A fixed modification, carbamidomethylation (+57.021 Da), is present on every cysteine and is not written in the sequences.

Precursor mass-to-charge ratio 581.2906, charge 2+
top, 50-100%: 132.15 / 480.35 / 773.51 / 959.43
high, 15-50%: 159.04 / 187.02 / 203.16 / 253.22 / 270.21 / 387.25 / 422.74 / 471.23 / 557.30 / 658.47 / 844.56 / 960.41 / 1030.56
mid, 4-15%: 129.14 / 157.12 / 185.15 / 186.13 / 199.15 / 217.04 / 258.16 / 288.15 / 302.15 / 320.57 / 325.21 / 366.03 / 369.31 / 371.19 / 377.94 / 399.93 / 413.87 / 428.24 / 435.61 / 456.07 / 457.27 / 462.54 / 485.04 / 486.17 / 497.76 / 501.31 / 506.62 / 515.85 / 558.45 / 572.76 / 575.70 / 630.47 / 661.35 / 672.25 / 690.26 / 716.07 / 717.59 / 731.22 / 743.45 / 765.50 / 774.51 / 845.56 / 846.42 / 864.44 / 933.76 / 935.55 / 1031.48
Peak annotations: 132.15 y1, 203.16 y2, 270.21 b2, 428.24 b4, 557.30 b5, 658.47 b6, 773.51 b7, 844.56 b8, 422.74 b8++, 959.43 b9, 480.35 b9++, 1030.56 b10, 185.15 y2-H2O, 253.22 b2-NH3, 630.47 a6, 558.45 b5 isotope, 774.51 b7 isotope, 845.56 b8 isotope, 960.41 b9 isotope
Peptide candidates:
1) IRTGETDADAL, probability 99%
Modified residues: none
Elemental formula: C47H80N14O20
Calculated monoisotopic mass: 1160.5673 Da
Error: -0.6 ppm
Explained intensity: 57%
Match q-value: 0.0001
Protein match: Nitrogen regulatory protein P-II (glnK, A0A1S1P2Q9)
Measured neutral mass: 1160.567 Da
Order taken from the database: I1-R2, T3-G4

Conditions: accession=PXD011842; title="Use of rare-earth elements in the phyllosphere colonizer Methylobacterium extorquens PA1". Sample species: Methylorubrum extorquens PA1. Sample conditions: strain: PA1; material: bacterial cells; setting: in planta (Arabidopsis thaliana phyllosphere). Digestion: trypsin. Precursors were fragmented using HCD; instrument: Orbitrap Fusion. Low-resolution MS/MS; allow 0.5 m/z on fragment masses.